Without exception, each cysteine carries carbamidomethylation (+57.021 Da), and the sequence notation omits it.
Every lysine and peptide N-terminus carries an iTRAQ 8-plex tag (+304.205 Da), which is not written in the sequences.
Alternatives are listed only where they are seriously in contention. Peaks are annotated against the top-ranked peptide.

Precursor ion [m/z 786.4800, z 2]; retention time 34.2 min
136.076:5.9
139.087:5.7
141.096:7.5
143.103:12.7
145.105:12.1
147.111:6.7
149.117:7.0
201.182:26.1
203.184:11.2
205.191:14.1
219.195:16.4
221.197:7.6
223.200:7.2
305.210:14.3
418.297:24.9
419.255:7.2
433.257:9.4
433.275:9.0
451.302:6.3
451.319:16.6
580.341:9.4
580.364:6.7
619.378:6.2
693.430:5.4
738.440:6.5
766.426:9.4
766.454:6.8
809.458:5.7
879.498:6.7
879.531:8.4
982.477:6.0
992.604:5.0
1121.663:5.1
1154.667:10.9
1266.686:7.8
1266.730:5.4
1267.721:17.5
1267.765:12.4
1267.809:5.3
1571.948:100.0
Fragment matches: 451.319: y1 +K | 580.364: y2 +E | 1154.667: y7 | 418.297: b1 +I | 619.378: b3 +SN | 766.454: b4 +F | 879.531: b5 +L | 992.604: b6 +L | 1121.663: b7 +E
Assignment: ISNFLLEK
Confidence in the match: near certain
Modifications: only the fixed ones
Chemical formula: C59[13C]14H122N16[15N]2O19
Calculated monoisotopic mass: 1570.9544 Da
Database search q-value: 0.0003
Observed mass: 1570.945 Da
Residues whose order the peaks leave open: S2-N3

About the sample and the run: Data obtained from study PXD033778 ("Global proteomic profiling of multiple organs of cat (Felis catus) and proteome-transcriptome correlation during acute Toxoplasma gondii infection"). The sample derives from Felis catus. Sample conditions: time: 7 days post-infection. Peptides were produced with trypsin as the protease. Instrument for these spectra: TripleTOF 5600.